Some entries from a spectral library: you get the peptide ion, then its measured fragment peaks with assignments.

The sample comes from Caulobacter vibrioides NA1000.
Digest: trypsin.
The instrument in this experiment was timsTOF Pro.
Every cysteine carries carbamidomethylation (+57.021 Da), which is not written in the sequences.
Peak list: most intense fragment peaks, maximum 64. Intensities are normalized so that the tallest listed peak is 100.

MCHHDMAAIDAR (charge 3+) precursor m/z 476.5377
246.1557, 17 y2; 247.0767, 10; 247.1265, 10; 253.0919, 20;
281.0716, 10; 298.0963, 34; 305.1196, 12; 319.1496, 13;
327.1230, 16; 341.1178, 26 b5 2+; 343.1506, 13; 344.1568, 40 y3-NH3;
346.5413, 15; 352.1501, 11; 362.1908, 15; 367.6299, 13;
368.6417, 19; 371.1910, 11 internal-AAID; 387.1291, 14; 394.1463, 17;
404.1946, 12; 406.6339, 22 b6 2+; 411.1297, 9 b3-H2O; 420.6987, 12;
428.1599, 10; 429.1315, 14; 429.1428, 15 b3; 429.1599, 12;
432.1208, 14; 436.1496, 12; 462.2012, 11; 474.2725, 22 y4;
484.2854, 10; 498.1629, 14; 501.2462, 15; 503.2762, 12;
508.7550, 13; 526.2006, 11; 545.3073, 100 y5; 549.1824, 38;
557.2579, 9; 568.7633, 13 y10 2+; 569.2651, 24; 573.7556, 11;
597.2474, 12; 616.3380, 47 y6; 620.2274, 10; 647.1836, 13;
648.7714, 14 y11 2+; 653.2199, 10; 661.2949, 11; 665.2020, 11;
680.4039, 16; 681.2225, 72 b5; 681.2582, 19; 683.3151, 9;
684.2136, 11; 701.3779, 9; 718.3175, 10; 752.2654, 9;
812.2595, 10 b6; 812.2820, 10; 862.4111, 33 y8; 1004.4164, 10
Probability correct: 99%